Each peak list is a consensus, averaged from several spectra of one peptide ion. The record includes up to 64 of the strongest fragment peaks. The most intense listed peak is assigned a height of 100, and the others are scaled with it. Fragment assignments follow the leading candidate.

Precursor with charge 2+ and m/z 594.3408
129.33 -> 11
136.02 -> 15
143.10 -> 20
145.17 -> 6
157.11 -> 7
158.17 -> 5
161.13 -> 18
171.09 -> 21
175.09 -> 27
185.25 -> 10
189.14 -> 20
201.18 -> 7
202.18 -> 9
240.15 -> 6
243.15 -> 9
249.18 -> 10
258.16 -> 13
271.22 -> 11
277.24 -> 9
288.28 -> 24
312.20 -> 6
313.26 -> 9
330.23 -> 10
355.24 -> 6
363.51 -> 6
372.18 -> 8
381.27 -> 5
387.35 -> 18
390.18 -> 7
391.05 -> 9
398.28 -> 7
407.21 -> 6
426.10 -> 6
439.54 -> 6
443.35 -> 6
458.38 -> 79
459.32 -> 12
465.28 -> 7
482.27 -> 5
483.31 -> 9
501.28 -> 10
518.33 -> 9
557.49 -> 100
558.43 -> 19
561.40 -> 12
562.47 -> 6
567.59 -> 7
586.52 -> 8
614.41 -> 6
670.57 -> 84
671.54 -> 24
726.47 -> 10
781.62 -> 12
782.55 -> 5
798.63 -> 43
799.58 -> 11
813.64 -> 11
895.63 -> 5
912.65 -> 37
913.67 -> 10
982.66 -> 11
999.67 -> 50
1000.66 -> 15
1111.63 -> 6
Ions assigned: y1 175.09; y2 288.28; y3 387.35; y4 458.38; y5 557.49; y6 670.57; y7 798.63; y8 912.65; y9 999.67; b2 189.14; b4 390.18; b5 518.33; y1-H2O 157.11; y2-NH3 271.22; y7-NH3 781.62; y8-NH3 895.63; y9-NH3 982.66; b2-H2O 171.09; b3-H2O 258.16; b4-H2O 372.18; b5-NH3 501.28; b6-NH3 614.41; a2 161.13; y4 13C 459.32; y5 13C 558.43; y6 13C 671.54; y7-NH3 13C 782.55; y7 13C 799.58; y8 13C 913.67; y9 13C 1000.66
Hits:
  STSNQLVAVLR - confident
Modifications: none; Theoretical neutral mass: 1186.6670 Da; Matched intensity: 72%; Bond coverage: 9 of 10

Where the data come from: Material from Zea mays was analysed. Precursors were fragmented using HCD. Fragment m/z values are accurate only to about 0.5.